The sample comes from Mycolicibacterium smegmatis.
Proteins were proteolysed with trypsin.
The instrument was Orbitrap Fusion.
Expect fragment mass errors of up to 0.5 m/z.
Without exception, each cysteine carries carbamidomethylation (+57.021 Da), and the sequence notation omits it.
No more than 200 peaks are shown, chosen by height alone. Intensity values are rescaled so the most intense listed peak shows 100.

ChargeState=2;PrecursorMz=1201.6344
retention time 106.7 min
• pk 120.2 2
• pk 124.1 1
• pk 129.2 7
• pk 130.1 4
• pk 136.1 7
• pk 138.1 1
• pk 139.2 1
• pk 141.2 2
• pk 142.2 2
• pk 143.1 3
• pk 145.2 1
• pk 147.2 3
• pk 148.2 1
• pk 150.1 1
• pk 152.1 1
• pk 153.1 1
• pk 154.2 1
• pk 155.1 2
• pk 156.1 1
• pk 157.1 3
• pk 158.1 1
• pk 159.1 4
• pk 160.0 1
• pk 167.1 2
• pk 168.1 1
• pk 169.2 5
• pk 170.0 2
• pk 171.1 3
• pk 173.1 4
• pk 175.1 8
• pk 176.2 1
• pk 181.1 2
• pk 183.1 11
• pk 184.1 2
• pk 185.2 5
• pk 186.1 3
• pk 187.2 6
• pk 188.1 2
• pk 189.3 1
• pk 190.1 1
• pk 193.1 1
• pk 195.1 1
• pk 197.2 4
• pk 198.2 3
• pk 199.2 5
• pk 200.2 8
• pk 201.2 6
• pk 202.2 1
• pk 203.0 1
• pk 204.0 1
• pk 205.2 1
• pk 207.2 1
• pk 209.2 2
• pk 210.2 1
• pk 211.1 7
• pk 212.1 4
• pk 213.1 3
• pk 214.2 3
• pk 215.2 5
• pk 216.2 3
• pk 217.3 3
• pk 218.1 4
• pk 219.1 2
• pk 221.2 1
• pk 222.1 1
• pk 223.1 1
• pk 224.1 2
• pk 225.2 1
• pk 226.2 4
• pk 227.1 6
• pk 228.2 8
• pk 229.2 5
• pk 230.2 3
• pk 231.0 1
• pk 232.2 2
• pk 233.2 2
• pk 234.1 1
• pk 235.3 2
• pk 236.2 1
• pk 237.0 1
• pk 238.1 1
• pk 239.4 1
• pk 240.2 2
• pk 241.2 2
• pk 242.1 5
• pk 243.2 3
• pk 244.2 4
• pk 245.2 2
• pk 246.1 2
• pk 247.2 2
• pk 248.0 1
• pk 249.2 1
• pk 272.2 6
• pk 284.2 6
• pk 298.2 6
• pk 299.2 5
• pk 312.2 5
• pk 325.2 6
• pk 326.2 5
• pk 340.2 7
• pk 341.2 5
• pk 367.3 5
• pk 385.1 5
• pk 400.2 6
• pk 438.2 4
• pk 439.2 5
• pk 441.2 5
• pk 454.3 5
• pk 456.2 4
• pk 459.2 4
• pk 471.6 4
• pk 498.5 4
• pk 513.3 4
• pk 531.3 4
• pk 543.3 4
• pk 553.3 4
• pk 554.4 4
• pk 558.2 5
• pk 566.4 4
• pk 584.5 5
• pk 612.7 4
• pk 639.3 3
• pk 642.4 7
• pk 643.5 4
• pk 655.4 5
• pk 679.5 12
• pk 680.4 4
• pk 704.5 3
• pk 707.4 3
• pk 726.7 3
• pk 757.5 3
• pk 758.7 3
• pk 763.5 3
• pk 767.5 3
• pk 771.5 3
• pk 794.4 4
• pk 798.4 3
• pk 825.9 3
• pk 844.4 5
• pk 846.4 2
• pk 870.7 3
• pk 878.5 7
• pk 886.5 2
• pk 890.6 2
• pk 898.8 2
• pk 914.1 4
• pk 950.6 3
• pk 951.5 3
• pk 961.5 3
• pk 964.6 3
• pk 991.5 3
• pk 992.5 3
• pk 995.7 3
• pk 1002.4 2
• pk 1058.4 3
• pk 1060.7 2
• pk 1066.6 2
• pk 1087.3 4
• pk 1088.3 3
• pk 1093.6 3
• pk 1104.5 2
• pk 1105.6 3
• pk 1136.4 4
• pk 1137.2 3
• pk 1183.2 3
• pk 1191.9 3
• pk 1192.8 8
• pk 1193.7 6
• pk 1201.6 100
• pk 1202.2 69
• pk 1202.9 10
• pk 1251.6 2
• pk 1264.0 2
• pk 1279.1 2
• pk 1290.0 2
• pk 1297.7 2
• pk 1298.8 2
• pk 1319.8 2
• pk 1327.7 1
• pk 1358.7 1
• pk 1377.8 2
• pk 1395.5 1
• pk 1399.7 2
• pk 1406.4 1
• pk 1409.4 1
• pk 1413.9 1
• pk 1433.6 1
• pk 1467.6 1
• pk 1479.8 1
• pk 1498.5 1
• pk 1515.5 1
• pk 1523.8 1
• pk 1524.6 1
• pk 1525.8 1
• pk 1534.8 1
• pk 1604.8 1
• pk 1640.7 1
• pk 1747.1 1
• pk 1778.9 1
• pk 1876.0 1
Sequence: NNPARPLDFAALTAVGDIFFPR (0.99)
PTMs: none; Calculated monoisotopic mass: 2401.2543 Da; Matched intensity: 12%; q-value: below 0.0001; Neutral mass: 2401.254 Da
Peaks accounted for:
  120.2 imm(F)
  157.1 y1-H2O+
  175.1 y1+
  211.1 b2-H2O+
  272.2 y2+
  298.2 a3+
  553.3 b5+
  566.4 y4+
  679.5 y5+
  680.4 y5+ isotope
  763.5 b7+
  794.4 y6+
  878.5 b8+
  950.6 y8+
  1104.5 y10-H2O+
  1192.8 p-H2O++
  1377.8 y13+
  1523.8 a15+
  1534.8 b15-NH3+